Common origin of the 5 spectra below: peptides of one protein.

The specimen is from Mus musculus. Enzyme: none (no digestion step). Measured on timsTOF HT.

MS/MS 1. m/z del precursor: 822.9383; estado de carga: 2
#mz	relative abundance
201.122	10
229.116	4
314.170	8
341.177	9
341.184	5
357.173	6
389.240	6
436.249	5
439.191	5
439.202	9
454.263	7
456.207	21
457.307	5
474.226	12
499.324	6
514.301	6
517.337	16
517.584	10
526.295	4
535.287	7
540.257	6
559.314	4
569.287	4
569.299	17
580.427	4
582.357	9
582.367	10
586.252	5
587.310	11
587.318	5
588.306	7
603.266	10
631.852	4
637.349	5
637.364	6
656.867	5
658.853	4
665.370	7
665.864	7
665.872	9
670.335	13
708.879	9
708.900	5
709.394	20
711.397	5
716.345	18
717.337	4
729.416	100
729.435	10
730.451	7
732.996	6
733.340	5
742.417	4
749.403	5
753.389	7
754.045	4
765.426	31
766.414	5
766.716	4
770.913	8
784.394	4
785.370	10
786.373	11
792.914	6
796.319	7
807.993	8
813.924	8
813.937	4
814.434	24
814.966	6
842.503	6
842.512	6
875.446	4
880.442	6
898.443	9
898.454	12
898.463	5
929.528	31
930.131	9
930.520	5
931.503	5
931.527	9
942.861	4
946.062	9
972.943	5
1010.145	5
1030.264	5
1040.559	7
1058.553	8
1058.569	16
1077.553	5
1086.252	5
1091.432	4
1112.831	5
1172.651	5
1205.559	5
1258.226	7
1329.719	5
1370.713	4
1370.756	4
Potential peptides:
- DLSGTLESIPDKLKE - 99%
Matched peaks:
- 201.122: a2
- 229.116: b2
- 341.184: int PDK
- 389.240: y3
- 456.207: b5-H2O
- 474.226: b5
- 499.324: y4-H2O
- 517.337: y4
- 559.314: a6
- 569.287: b6-H2O
- 587.310: b6
- 665.370: y12 2+
- 665.872: y12 2+ 13C
- 708.879: y13 2+
- 711.397: y6-H2O
- 716.345: b7
- 729.416: y6
- 749.403: b14 2+
- 765.426: y14 2+
- 785.370: b8-H2O
- 813.937: precursor-H2O 2+
- 814.434: precursor-NH3 2+
- 842.503: y7
- 898.454: b9-H2O
- 929.528: y8
- 1040.559: y9-H2O
- 1058.569: y9
- 1329.719: y12

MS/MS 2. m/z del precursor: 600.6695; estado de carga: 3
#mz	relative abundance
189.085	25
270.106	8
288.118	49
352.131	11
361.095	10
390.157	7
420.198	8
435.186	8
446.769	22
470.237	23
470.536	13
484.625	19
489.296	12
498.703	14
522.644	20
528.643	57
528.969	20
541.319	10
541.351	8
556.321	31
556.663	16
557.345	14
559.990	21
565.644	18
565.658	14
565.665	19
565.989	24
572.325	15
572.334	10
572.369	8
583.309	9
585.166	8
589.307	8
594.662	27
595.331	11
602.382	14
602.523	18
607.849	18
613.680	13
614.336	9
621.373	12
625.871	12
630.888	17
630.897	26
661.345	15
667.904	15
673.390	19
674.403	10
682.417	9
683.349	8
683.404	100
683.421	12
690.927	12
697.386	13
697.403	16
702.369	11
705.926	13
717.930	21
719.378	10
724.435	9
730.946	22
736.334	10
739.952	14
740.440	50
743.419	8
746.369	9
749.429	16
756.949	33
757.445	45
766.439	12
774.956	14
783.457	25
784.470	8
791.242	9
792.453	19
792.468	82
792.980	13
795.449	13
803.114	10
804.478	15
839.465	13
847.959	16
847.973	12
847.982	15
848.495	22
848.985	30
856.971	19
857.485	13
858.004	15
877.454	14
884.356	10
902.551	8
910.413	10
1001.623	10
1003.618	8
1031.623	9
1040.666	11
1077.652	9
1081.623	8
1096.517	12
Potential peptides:
- SEAFGKVKEKLKTTFS - 99%
Matched peaks:
- 189.085: a2
- 270.106: b3-H2O
- 288.118: b3
- 435.186: b4
- 528.643: y14 3+
- 541.319: y9 2+
- 583.309: y5
- 594.662: precursor-H2O 3+
- 673.390: b12 2+
- 674.403: y12-H2O 2+
- 683.404: y12 2+
- 719.378: b7
- 756.949: y13 2+
- 757.445: y13 2+ 13C
- 783.457: y14-H2O 2+
- 792.468: y14 2+
- 839.465: b15-NH3 2+
- 847.973: b15 2+
- 856.971: y15 2+
- 1081.623: y9

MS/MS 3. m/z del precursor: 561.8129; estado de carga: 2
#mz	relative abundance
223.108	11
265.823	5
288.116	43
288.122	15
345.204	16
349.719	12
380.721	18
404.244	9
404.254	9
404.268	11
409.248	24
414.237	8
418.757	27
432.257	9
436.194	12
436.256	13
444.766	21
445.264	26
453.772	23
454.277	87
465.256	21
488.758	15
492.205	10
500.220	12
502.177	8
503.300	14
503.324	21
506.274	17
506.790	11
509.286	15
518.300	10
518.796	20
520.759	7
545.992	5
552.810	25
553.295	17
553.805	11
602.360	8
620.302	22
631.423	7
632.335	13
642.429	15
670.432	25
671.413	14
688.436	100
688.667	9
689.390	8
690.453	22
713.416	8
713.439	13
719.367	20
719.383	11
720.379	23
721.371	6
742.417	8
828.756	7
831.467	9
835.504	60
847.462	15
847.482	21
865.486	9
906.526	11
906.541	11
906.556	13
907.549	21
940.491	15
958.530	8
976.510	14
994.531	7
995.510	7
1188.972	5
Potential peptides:
- SEAFGKVKEK - 99%
Matched peaks:
- 288.116: b3
- 404.254: y3
- 409.248: y7-H2O 2+
- 432.257: int FGKV
- 444.766: y8-H2O 2+
- 445.264: y8-NH3 2+
- 453.772: y8 2+
- 488.758: b9 2+
- 492.205: b5
- 503.324: y4
- 509.286: y9-H2O 2+
- 518.300: y9 2+
- 552.810: precursor-H2O 2+
- 553.295: precursor-NH3 2+
- 620.302: b6
- 631.423: y5
- 670.432: y6-H2O
- 671.413: y6-NH3
- 688.436: y6
- 719.367: b7
- 835.504: y7
- 847.462: b8
- 906.541: y8
- 976.510: b9

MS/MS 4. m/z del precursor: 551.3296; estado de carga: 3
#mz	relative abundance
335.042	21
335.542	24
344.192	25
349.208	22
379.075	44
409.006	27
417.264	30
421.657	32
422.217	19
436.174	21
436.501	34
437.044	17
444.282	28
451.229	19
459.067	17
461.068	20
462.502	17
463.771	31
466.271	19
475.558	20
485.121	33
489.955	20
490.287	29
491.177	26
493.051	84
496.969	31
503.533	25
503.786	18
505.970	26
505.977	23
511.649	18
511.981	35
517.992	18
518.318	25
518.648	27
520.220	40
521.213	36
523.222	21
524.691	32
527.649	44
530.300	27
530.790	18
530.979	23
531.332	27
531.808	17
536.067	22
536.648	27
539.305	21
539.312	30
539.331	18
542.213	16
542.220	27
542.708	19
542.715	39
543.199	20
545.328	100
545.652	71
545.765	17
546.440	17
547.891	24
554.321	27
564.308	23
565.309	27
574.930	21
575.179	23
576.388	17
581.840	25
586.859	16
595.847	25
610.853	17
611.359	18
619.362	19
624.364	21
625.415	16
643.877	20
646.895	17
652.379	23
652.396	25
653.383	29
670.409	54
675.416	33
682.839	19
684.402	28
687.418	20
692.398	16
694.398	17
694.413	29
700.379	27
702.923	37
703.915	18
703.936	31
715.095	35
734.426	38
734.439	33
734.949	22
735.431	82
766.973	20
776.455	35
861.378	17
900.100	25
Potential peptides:
- AIEHIKQKEILTKT - 99%
Matched peaks:
- 349.208: y3
- 444.282: y4-H2O
- 451.229: b4
- 466.271: b8-NH3 2+
- 489.955: y12 3+
- 490.287: y12 3+ 13C
- 527.649: y13 3+
- 530.300: b9-H2O 2+
- 530.790: b9-NH3 2+
- 539.305: b9 2+
- 545.328: precursor-H2O 3+
- 545.652: precursor-NH3 3+
- 564.308: b5
- 595.847: b10 2+
- 643.877: b11-NH3 2+
- 652.396: b11 2+
- 692.398: b6
- 694.398: b12-NH3 2+
- 702.923: b12 2+
- 734.426: y12 2+
- 766.973: b13 2+

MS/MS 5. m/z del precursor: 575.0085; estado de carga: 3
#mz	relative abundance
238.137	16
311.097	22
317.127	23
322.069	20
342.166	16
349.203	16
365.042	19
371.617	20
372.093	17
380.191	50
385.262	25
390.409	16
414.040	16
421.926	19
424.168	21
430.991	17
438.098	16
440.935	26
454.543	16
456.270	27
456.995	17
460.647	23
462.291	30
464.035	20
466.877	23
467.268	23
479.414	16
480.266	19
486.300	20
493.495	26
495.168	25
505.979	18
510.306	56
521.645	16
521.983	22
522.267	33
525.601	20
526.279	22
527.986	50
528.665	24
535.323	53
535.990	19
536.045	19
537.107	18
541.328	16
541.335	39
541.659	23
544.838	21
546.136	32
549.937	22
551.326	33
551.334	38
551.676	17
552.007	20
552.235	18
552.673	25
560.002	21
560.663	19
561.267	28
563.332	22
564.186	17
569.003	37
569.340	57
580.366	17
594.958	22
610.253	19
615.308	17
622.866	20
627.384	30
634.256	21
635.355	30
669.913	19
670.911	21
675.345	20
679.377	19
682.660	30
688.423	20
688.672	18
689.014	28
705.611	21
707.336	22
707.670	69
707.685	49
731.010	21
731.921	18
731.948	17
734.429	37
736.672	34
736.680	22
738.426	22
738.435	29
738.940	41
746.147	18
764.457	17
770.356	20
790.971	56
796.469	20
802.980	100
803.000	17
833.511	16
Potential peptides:
- AAIEHIKQKEILTKT - 99%
Matched peaks:
- 349.203: y3
- 462.291: y4
- 510.306: b9 2+
- 522.267: b5
- 544.838: y9 2+
- 551.334: y14 3+
- 569.003: precursor-H2O 3+
- 569.340: precursor-NH3 3+
- 635.355: b6
- 669.913: y11 2+
- 734.429: y12 2+
- 738.435: b13 2+
- 738.940: b13 2+ 13C
- 790.971: y13 2+

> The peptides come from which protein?
Apolipoprotein C-I (Apoc1, P34928).

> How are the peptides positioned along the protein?
DLSGTLESIPDKLKE (29-43), AAIEHIKQKEILTKT (54-68), AIEHIKQKEILTKT (55-68), SEAFGKVKEK (73-82), SEAFGKVKEKLKTTFS (73-88).

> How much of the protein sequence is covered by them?
The peptides cover 46 of the 88 residues, i.e. 52%.